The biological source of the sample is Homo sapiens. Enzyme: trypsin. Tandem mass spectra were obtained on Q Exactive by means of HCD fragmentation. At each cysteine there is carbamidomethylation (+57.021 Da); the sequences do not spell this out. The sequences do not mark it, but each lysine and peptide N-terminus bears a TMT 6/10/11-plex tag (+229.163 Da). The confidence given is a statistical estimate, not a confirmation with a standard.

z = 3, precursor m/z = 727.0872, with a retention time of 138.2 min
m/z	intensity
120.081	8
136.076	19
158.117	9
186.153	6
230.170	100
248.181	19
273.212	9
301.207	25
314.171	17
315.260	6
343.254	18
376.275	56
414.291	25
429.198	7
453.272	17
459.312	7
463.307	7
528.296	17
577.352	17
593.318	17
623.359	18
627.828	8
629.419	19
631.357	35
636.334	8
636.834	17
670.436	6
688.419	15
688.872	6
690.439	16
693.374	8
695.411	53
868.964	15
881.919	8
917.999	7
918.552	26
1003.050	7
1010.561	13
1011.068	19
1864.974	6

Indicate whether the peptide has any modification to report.
The answer is no.

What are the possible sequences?
AIYILDLQDRNTASK (prob. 99%)

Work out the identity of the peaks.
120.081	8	?
136.076	19	imm Y
158.117	9	?
186.153	6	?
230.170	100	tag ion
248.181	19	?
273.212	9	a1
301.207	25	b1
314.171	17	?
315.260	6	?
343.254	18	?
376.275	56	y1
414.291	25	b2
429.198	7	?
453.272	17	y6++
459.312	7	?
463.307	7	y2
528.296	17	?
577.352	17	b3
593.318	17	?
623.359	18	?
627.828	8	?
629.419	19	?
631.357	35	y9++
636.334	8	?
636.834	17	?
670.436	6	?
688.419	15	?
688.872	6	y10++
690.439	16	b4
693.374	8	?
695.411	53	?
868.964	15	?
881.919	8	?
917.999	7	?
918.552	26	b6
1003.050	7	?
1010.561	13	?
1011.068	19	?
1864.974	6	?